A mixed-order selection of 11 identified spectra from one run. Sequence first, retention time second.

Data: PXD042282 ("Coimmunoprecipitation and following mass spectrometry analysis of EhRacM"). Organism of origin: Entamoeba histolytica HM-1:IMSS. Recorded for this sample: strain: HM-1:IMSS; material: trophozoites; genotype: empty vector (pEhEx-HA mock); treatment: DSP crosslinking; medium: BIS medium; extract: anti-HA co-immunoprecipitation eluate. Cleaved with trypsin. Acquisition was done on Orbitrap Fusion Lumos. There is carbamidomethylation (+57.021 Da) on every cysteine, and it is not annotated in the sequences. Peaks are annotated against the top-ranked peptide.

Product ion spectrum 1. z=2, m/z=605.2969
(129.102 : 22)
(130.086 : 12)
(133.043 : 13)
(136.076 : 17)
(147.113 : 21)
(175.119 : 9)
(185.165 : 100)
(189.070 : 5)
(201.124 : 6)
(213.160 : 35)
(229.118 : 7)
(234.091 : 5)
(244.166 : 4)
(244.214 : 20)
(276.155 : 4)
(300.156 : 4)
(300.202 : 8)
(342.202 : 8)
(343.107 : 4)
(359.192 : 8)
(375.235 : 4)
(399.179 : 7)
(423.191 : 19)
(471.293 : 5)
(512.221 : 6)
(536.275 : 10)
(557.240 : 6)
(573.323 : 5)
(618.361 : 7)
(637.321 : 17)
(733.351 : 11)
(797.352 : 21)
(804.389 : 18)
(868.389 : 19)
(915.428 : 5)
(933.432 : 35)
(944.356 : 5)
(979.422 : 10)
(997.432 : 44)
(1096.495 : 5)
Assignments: y1 (147.113), y2 (276.155), y3 (423.191), y4 (536.275), y5 (637.321), y6 (797.352), y6^2+ (399.179), y7 (868.389), y8 (997.432), y9 (1096.495), b2 (213.160), b3 (342.202), y1-H2O (129.102), y1-NH3 (130.086), y3-CH4SO (359.192), y5-CH4SO (573.323), y6-CH4SO (733.351), y7-CH4SO (804.389), y8-CH4SO (933.432), y8-H2O (979.422), a2 (185.165), int(VE-CO) (201.124), int(VE) (229.118), int(VEA) (300.156), Imm-C(cam) (133.043)
Peptide call: LVEACTIM(+15.99)EK (very strong)
Elution time: 37.1 minutes

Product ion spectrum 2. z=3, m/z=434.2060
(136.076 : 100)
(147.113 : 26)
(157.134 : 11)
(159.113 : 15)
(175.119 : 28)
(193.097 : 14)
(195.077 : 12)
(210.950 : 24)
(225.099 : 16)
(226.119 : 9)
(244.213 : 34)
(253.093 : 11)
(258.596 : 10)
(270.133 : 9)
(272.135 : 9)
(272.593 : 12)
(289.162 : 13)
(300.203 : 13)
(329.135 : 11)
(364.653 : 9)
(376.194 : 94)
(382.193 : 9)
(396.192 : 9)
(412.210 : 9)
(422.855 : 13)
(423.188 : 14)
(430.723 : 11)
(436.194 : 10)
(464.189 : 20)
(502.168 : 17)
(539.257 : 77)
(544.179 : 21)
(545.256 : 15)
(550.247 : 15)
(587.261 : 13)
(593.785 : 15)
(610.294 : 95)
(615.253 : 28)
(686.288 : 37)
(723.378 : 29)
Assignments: y1 (175.119), y2 (289.162), y3 (376.194), y4 (539.257), y4^2+ (270.133), y5 (610.294), y6 (723.378), y7^2+ (430.723), y9^2+ (545.256), y10^2+ (593.785), y10^3+ (396.192), y2-NH3 (272.135), b2-NH3 (195.077), int(DH-CO) (225.099), int(DH) (253.093), int(PNDH) (464.189), Imm-Y (136.076)
Peptide call: NPNDHLAYSNR (very strong)
Elution time: 27.6 minutes

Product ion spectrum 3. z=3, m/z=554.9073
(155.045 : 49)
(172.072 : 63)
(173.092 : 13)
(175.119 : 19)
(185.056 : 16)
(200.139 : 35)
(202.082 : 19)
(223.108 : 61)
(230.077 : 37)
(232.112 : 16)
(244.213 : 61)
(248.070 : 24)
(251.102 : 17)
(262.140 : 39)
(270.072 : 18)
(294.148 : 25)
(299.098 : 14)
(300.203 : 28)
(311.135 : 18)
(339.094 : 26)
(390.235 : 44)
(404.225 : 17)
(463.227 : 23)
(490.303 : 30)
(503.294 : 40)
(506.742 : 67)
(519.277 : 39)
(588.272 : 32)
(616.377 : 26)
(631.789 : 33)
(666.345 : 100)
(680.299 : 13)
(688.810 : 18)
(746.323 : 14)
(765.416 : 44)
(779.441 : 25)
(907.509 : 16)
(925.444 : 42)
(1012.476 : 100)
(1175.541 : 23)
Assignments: y2 (262.140), y3 (390.235), y4 (519.277), y5 (666.345), y6 (765.416), y7 (925.444), y7^2+ (463.227), y8 (1012.476), y8^2+ (506.742), y9 (1175.541), y9^2+ (588.272), y10^2+ (631.789), y11^2+ (688.810), y12^2+ (746.323), b2 (172.072), y11-NH3^2+ (680.299), b2-NH3 (155.045), b3-NH3 (270.072), int(NS) (202.082), int(SY-CO) (223.108), int(ND) (230.077), int(SC) (248.070), int(SY) (251.102)
Peptide call: GNDNSYSCVFEKDK (very strong)
Probably co-isolated: EAGAYIVATGR, 2+, precursor 554.29. Ions: y1 (175.119), y4 (404.225), y5 (503.294), y6 (616.377), y7 (779.441)
Elution time: 42.7 minutes

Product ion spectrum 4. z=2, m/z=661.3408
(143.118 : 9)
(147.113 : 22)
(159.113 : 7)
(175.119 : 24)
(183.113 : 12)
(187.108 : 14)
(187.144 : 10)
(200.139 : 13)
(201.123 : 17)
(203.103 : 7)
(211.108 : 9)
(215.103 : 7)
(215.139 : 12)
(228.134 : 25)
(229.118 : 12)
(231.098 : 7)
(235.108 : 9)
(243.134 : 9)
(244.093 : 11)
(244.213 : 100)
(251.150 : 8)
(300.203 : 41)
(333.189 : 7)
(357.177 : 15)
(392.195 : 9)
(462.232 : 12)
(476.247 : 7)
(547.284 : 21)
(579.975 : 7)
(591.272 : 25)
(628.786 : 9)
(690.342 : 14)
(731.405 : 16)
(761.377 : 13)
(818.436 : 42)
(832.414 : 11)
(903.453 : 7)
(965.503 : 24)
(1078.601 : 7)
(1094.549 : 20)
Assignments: y1 (175.119), y4 (476.247), y5 (547.284), y7 (731.405), y8 (818.436), y9 (965.503), y10 (1094.549), b2 (228.134), b3 (357.177), b5 (591.272), b2-NH3 (211.108), a2 (200.139)
Peptide call: LNEFSAIAVSDR (very strong)
Elution time: 59.0 minutes

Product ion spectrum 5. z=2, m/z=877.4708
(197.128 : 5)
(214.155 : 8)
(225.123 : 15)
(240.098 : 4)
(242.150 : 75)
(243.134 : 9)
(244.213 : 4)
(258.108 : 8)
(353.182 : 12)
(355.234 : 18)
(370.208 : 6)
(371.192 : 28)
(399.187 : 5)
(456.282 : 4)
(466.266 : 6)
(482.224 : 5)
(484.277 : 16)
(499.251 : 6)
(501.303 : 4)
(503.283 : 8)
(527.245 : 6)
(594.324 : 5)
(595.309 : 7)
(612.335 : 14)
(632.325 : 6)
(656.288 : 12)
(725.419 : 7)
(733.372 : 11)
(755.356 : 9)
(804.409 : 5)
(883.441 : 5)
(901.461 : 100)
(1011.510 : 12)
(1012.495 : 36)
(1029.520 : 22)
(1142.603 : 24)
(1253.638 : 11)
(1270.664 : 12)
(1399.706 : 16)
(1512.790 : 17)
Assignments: y4 (503.283), y5 (632.325), y6 (733.372), y7 (804.409), y8 (901.461), y9 (1029.520), y10 (1142.603), y11 (1270.664), y12 (1399.706), y13 (1512.790), b2 (242.150), b3 (355.234), b4 (484.277), b5 (612.335), b6 (725.419), y9-H2O (1011.510), y9-NH3 (1012.495), y11-NH3 (1253.638), b2-NH3 (225.123), b4-H2O (466.266), b5-H2O (594.324), b5-NH3 (595.309), a2 (214.155), a4 (456.282), int(EQ-H2O) (240.098), int(LE) (243.134), int(EQ) (258.108), int(QLE-H2O) (353.182), int(QIQ) (370.208), int(QLE) (371.192), int(PATE) (399.187), int(QLEQ) (499.251), int(PATEQ) (527.245), int(PATEQE) (656.288)
Peptide call: LQLEQIQPATEQEVK (very strong)
Elution time: 56.0 minutes

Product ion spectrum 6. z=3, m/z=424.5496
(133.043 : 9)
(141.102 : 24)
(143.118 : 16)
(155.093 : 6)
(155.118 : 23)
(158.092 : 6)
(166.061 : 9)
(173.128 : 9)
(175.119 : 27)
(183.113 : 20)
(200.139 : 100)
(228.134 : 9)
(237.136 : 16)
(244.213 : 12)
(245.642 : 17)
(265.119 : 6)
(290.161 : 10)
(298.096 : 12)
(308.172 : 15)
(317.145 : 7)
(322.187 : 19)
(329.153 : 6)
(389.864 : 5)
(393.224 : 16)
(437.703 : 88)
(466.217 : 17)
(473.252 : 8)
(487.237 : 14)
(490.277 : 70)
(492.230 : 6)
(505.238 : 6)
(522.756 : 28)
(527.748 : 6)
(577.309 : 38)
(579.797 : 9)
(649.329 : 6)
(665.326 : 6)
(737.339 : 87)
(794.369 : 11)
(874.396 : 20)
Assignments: y1 (175.119), y2 (322.187), y3 (393.224), y4 (490.277), y4^2+ (245.642), y5 (577.309), y6 (737.339), y7 (874.396), y7^2+ (437.703), y8^2+ (487.237), y9^2+ (522.756), b2 (228.134), y1-NH3 (158.092), y4-NH3 (473.252), a2 (200.139), int(VH) (237.136), int(HC) (298.096), int(AVH) (308.172), Imm-C(cam) (133.043)
Peptide call: NIAVHCSPAFR (very strong)
Elution time: 39.4 minutes

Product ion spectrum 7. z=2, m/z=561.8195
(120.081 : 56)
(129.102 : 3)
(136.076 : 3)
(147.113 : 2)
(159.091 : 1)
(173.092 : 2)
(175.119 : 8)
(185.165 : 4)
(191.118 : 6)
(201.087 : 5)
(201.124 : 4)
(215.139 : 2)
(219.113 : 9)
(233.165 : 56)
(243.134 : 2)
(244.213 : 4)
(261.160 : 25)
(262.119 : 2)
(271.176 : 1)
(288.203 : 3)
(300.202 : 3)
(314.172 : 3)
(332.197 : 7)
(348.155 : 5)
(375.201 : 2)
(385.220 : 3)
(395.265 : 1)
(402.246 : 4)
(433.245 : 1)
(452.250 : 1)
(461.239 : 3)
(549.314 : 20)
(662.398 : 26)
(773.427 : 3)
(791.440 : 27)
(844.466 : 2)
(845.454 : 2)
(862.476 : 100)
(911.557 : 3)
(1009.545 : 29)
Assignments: y1 (175.119), y2 (288.203), y3 (402.246), y4 (549.314), y5 (662.398), y6 (791.440), y7 (862.476), y8 (1009.545), b2 (261.160), b3 (332.197), b4 (461.239), y2-NH3 (271.176), y3-NH3 (385.220), y6-H2O (773.427), y7-H2O (844.466), y7-NH3 (845.454), a2 (233.165), a4 (433.245), int(AE-CO) (173.092), int(FA-CO) (191.118), int(AE) (201.087), int(EL-CO) (215.139), int(FA) (219.113), int(EL) (243.134), int(FN) (262.119), int(AEL) (314.172), int(FAE) (348.155), int(LFN) (375.201), Imm-F (120.081)
Peptide call: IFAELFNLR (very strong)
Elution time: 79.3 minutes

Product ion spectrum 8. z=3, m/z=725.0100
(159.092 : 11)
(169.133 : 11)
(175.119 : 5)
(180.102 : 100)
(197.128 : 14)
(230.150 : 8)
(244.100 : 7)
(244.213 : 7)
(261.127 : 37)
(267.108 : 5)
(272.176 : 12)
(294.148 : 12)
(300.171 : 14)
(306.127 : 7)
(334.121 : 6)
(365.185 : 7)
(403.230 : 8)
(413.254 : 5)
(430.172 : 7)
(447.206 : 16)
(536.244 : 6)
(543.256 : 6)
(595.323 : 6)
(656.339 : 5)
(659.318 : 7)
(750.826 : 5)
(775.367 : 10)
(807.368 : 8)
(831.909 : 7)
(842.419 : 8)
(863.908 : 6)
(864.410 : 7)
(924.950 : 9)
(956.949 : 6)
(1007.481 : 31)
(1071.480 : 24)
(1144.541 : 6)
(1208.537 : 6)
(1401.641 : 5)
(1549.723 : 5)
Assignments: y2 (294.148), y3 (365.185), y5 (659.318), y9 (1071.480), y9^2+ (536.244), y10 (1208.537), y12^2+ (750.826), y13^2+ (807.368), y14^2+ (863.908), y15^2+ (956.949), b2 (261.127), b3 (447.206), y2-CH4SO (230.150), y5-CH4SO (595.323), y9-CH4SO (1007.481), y10-CH4SO (1144.541), y13-CH4SO (1549.723), y13-CH4SO^2+ (775.367), y14-CH4SO^2+ (831.909), y15-CH4SO^2+ (924.950), b2-CH4SO (197.128), int(WLL) (413.254), int(YEH) (430.172), int(LYEH) (543.256), Imm-W (159.092), y14^2+ iso1 (864.410)
Peptide call: IM(+15.99)WLLYEHPEADFFAM(+15.99)K (very strong)
Elution time: 78.9 minutes

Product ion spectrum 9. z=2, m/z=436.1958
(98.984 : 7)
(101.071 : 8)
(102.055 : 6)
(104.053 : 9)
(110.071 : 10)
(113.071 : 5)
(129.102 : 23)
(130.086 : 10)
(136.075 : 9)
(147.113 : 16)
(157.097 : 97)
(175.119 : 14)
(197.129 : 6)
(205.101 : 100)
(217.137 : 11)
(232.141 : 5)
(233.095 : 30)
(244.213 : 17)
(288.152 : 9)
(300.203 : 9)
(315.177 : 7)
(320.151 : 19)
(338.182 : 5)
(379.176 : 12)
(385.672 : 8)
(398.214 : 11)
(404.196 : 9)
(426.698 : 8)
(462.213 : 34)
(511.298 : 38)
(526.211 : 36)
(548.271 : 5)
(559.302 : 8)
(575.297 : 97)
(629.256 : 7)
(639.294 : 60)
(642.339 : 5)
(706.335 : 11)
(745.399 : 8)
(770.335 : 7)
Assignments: y1 (175.119), y2 (232.141), y3 (379.176), y4 (526.211), y5 (639.294), y5^2+ (320.151), y6 (770.335), y6^2+ (385.672), b2 (233.095), y3-CH4SO (315.177), y4-CH4SO (462.213), y5-CH4SO (575.297), y5-CH4SO^2+ (288.152), y6-CH4SO (706.335), a2 (205.101), precursor-CH4SO^2+ (404.196), Imm-M (104.053)
Peptide call: TMLM(+15.99)M(+15.99)GR (very strong)
Elution time: 28.2 minutes

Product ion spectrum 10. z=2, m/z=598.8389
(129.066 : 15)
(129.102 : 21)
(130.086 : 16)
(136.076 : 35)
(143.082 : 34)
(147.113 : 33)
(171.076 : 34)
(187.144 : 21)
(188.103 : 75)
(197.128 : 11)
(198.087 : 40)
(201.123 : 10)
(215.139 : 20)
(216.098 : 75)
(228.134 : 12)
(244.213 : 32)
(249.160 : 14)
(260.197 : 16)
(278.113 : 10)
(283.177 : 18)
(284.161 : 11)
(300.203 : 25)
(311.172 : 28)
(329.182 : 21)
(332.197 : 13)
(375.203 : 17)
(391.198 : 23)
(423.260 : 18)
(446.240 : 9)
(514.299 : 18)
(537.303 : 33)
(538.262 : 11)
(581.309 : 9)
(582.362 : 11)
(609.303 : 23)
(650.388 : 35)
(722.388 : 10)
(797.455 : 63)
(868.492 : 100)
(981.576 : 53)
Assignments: y1 (147.113), y2 (260.197), y3 (423.260), y4 (537.303), y5 (650.388), y6 (797.455), y7 (868.492), y8 (981.576), b2 (216.098), b3 (329.182), y1-H2O (129.102), y1-NH3 (130.086), b2-H2O (198.087), b3-H2O (311.172), a2 (188.103), int(TL-CO) (187.144), int(TL-H2O) (197.128), int(TL) (215.139), int(LN) (228.134), int(NY) (278.113), int(LAF) (332.197), int(FLN) (375.203), int(LNY) (391.198), int(AFLN) (446.240), int(FLNY) (538.262), Imm-Y (136.076)
Peptide call: NTLAFLNYIK (very strong)
Elution time: 77.5 minutes

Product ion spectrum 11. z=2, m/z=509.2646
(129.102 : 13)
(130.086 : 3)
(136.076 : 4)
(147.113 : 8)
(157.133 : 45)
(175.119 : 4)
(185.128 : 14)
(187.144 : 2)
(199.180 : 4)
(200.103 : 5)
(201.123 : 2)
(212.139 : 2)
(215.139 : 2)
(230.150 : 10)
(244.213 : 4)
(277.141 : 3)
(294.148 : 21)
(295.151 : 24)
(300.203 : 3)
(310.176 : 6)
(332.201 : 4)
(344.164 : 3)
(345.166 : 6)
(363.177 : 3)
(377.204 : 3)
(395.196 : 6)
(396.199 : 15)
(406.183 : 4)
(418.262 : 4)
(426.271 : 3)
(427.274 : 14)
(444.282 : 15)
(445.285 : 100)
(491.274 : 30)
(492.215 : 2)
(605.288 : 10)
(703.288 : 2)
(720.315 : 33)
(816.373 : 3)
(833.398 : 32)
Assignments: y1 (147.113), y3 (377.204), y5 (605.288), y6 (720.315), y7 (833.398), b2 (185.128), y1-H2O (129.102), y1-NH3 (130.086), y6-NH3 (703.288), y7-NH3 (816.373), a2 (157.133)
Peptide call: ALIDNNTEK (very strong)
Elution time: 29.0 minutes